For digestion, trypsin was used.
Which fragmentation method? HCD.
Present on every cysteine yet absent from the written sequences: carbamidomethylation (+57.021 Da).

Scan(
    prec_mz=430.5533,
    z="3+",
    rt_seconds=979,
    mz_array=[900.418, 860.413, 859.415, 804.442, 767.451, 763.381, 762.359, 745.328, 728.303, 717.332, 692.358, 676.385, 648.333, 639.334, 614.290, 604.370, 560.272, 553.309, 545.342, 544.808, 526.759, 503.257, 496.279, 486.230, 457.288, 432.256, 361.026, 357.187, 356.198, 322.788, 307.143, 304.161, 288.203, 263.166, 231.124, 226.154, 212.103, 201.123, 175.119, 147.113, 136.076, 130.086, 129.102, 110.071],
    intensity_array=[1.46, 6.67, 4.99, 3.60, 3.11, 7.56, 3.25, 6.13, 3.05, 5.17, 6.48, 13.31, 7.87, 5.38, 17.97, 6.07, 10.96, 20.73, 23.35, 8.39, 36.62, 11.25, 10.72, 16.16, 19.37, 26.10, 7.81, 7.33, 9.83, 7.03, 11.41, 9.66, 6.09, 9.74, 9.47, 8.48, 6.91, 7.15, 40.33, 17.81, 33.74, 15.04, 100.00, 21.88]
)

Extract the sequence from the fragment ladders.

Charge 3+ and m/z 430.5533 put the neutral mass of the precursor at 1288.638 Da.

y ladder from the C-terminus, baseline water + proton = 19.018:
y1 175.119: +156.101 = R
y2 304.161: +129.042 = E
y3 432.256: +128.095 = K
y4 545.342: +113.086 = L/I
y5 676.385: +131.043 = M
y6 804.442: +128.057 = Q
Last y ion to MH+: 485.20 = an open gap

Reading from the N-terminal end, the b series starts at a proton (1.007):
b ion 357.187: +356.180 = an open gap
b ion 486.230: +129.043 = E
b ion 614.290: +128.060 = Q
b ion 745.328: +131.038 = M

These steps get as far as <356.180>EQMLKER, leaving the gaps open. Read L as L or I.

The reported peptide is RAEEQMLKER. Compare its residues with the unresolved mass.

- RAE: calculated 356.181, observed 356.180
Peptide mass: 1288.656 Da (calculated).

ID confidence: near certain, 99%
Fragment ions: 175.12: y1 +R, 304.16: y2 +E, 432.26: y3 +K, 545.34: y4 +L, 676.39: y5 +M, 804.44: y6 +Q, 357.19: b3 +RAE, 486.23: b4 +E, 614.29: b5 +Q, 745.33: b6 +M, 728.30: b6-NH3, 717.33: a6